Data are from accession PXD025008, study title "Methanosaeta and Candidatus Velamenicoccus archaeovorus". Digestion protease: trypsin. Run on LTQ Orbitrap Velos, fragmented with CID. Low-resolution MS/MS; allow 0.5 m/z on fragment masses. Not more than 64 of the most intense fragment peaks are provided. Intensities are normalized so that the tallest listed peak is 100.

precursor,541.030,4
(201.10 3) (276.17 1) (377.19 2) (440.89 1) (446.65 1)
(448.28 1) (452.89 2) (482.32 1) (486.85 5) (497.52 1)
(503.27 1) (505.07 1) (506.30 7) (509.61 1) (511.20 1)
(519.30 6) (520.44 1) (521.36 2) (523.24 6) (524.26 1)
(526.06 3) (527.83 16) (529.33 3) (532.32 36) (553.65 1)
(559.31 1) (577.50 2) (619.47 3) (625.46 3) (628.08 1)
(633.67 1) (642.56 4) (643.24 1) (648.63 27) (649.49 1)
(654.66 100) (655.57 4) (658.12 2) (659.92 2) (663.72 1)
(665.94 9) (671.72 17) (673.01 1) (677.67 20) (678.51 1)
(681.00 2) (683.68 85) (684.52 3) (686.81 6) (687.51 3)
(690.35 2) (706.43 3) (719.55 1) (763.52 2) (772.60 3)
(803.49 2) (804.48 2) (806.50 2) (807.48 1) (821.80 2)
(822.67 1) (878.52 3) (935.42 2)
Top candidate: ISSSEEAIKAHTTSTVAATEK (0.99)
Mods: none; Elemental formula: C90H153N25O36; Cleavages seen: 6 of 20; Order not shown by the fragments: S4-T13, S14-T15, A17-K21
Fragment annotation: 519.30 -> y5, 806.50 -> y8, 625.46 -> y18(3+), 654.66 -> y19(3+), 683.68 -> y20(3+), 201.10 -> b2, 772.60 -> b15(2+), 648.63 -> y19-H2O(3+), 763.52 -> b15-H2O(2+), 520.44 -> y5 M+1, 807.48 -> y8 M+1